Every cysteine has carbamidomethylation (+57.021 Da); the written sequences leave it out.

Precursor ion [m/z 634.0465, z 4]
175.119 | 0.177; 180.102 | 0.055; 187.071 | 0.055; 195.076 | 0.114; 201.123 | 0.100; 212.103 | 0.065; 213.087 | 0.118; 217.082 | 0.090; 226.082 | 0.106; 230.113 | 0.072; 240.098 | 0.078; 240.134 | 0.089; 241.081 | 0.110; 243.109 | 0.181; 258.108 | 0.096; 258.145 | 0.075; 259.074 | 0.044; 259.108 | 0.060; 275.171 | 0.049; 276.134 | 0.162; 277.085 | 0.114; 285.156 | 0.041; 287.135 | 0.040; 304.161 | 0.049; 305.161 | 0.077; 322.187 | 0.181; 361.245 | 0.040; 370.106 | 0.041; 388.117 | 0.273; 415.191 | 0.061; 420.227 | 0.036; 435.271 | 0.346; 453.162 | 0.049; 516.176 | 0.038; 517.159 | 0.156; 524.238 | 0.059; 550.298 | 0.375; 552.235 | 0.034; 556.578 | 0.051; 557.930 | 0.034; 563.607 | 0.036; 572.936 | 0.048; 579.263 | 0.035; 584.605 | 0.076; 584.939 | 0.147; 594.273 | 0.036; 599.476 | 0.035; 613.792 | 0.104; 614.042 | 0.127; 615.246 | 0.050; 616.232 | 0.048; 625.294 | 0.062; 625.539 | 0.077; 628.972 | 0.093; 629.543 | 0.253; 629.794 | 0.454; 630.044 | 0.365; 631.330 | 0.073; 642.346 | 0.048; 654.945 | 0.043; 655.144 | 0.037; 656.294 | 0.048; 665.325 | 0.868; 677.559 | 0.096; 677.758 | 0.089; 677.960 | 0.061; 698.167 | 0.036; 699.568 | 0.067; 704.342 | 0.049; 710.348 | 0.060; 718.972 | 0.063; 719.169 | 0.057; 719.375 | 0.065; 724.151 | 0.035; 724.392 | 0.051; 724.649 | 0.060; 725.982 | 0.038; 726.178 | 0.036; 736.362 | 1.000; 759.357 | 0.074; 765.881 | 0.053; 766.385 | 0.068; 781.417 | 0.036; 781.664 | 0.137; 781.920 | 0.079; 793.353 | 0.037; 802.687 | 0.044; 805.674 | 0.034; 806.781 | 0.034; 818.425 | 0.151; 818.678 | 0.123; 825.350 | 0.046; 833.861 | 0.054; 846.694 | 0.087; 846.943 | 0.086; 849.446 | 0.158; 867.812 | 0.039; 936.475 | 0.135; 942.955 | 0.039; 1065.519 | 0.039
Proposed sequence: QEM[Oxidation]EVQNQHAKEESLADDLFR (prob. 99%)
Modifications: oxidation on M3
Precursor mass error: +0.7 ppm
Share of listed intensity explained: 61%
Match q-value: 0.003
Taxon: Homo sapiens
Explained peaks: y1 at 175.12 | int AD at 187.07 | int SL at 201.12 | int ES at 217.08 | a2 at 230.11 | b2-H2O at 240.10 | int KE-H2O at 240.13 | b2-NH3 at 241.08 | int QN at 243.11 | b2 at 258.11 | int KE at 258.15 | int EM[Oxidation]-H2O at 259.07 | int EM[Oxidation] at 277.09 | y2-NH3 at 305.16 | y2 at 322.19 | b3-NH3 at 388.12 | y3 at 435.27 | b4-H2O at 516.18 | b4-NH3 at 517.16 | y4 at 550.30 | b5-H2O at 615.25 | b5-NH3 at 616.23 | precursor-H2O++++ at 629.54 | precursor-NH3++++ at 629.79 | precursor-NH3++++ iso1 at 630.04 | y5 at 665.33 | y18+++ at 710.35 | y6 at 736.36 | y19+++ at 759.36 | y13++ at 765.88 | y13++ iso1 at 766.39 | b14-H2O++ at 833.86 | y7 at 849.45 | y8 at 936.48 | y9 at 1065.52

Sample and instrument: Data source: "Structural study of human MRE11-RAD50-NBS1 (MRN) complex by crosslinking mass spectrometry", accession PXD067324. The material is from Homo sapiens. Sample details: material: purified recombinant MRN complex with ATM and DNA; strain: Expi293F (expression host); treatment: BS3 crosslinking with 80 bp dsDNA, ATP and ATM; extract: in-gel trypsin digest. Proteolytic enzyme: trypsin. MS/MS acquired on Orbitrap Exploris 480. Processing: isotope clusters collapsed and converted to charge 1; other peaks left as measured.